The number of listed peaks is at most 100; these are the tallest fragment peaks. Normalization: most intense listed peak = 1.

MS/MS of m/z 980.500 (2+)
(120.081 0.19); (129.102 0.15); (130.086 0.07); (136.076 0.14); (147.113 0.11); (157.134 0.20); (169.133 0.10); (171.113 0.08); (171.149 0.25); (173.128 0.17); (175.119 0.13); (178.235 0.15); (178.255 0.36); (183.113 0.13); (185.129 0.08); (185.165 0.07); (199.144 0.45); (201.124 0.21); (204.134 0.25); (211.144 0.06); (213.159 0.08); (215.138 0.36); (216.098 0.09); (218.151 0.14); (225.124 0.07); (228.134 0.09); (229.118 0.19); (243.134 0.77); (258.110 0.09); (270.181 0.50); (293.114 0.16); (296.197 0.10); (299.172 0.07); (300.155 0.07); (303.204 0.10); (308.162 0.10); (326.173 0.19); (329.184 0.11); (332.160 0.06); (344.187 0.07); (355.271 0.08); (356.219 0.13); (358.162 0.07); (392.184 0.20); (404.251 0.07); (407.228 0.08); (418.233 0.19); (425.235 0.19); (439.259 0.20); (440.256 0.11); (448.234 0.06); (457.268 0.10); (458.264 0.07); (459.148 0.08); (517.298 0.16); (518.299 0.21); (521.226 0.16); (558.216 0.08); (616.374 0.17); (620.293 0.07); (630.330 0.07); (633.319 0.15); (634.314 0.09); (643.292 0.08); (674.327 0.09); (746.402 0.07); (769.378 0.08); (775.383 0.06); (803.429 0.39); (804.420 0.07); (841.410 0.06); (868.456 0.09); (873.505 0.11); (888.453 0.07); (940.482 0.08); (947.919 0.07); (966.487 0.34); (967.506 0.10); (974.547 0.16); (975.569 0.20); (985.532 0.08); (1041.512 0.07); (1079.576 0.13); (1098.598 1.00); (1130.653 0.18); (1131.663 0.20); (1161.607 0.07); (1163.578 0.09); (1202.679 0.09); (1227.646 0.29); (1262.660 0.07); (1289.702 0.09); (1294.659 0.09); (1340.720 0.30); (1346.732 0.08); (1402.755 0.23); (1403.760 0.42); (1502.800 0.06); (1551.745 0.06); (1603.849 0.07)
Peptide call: VEYEVLEPLLTPEAAMR - probable, 90%
PTMs: none; Calculated mass: 1959.0023 Da; Matched intensity: 19%; Cleavages seen: 11 of 16; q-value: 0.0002
Peak annotations:
Imm-Y 136.076
y1 175.119
a2 201.124
b2 229.118
b3 392.184
y4 448.234
b4 521.226
b5 620.293
y6 674.327
y7 775.383
y8 888.453
y10 1098.598
y11 1227.646
y12 1340.720

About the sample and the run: Derived from Moorella thermoacetica ATCC 39073. Recorded for this sample: strain: ATCC 39073. The proteins were cleaved with trypsin. Fragment spectra were generated by HCD and measured on Orbitrap Fusion Lumos.